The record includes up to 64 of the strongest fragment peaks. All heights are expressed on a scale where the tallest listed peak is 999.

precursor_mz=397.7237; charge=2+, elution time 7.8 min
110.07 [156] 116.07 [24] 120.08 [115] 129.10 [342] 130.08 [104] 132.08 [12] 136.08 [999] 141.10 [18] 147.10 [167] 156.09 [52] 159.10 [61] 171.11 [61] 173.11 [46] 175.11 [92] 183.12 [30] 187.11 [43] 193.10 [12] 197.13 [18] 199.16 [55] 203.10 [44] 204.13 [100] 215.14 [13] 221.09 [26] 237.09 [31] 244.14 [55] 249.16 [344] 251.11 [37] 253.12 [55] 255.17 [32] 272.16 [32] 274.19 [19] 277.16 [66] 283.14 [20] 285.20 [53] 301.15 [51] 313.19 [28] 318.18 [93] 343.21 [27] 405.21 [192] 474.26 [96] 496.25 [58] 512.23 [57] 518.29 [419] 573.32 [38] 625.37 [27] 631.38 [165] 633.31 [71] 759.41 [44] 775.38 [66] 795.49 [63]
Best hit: YLLSNGK - very strong, 99%
Elemental formula: C36H59N9O11; Theoretical neutral mass: 793.4334 Da; Explained intensity: 51%; Backbone bonds with an ion: 5 of 6; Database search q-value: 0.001; Observed mass: 793.433 Da; Residues the ladder does not order: G6-K7
Annotated peaks:
110.07 [156](n/a) 116.07 [24](n/a) 120.08 [115](n/a) 129.10 [342](n/a) 130.08 [104](n/a) 132.08 [12](n/a) 136.08 [999](imm Y) 141.10 [18](n/a) 147.10 [167](n/a) 156.09 [52](n/a) 159.10 [61](n/a) 171.11 [61](n/a) 173.11 [46](n/a) 175.11 [92](n/a) 183.12 [30](n/a) 187.11 [43](y2-17) 193.10 [12](n/a) 197.13 [18](n/a) 199.16 [55](n/a) 203.10 [44](n/a) 204.13 [100](y2) 215.14 [13](n/a) 221.09 [26](n/a) 237.09 [31](n/a) 244.14 [55](n/a) 249.16 [344](a2) 251.11 [37](n/a) 253.12 [55](n/a) 255.17 [32](n/a) 272.16 [32](n/a) 274.19 [19](n/a) 277.16 [66](b2) 283.14 [20](n/a) 285.20 [53](n/a) 301.15 [51](y3-17) 313.19 [28](n/a) 318.18 [93](y3) 343.21 [27](n/a) 405.21 [192](y4) 474.26 [96](n/a) 496.25 [58](n/a) 512.23 [57](n/a) 518.29 [419](y5) 573.32 [38](n/a) 625.37 [27](n/a) 631.38 [165](y6) 633.31 [71](n/a) 759.41 [44](n/a) 775.38 [66](n/a) 795.49 [63](n/a)

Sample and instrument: Enzymatic digestion was performed using trypsin.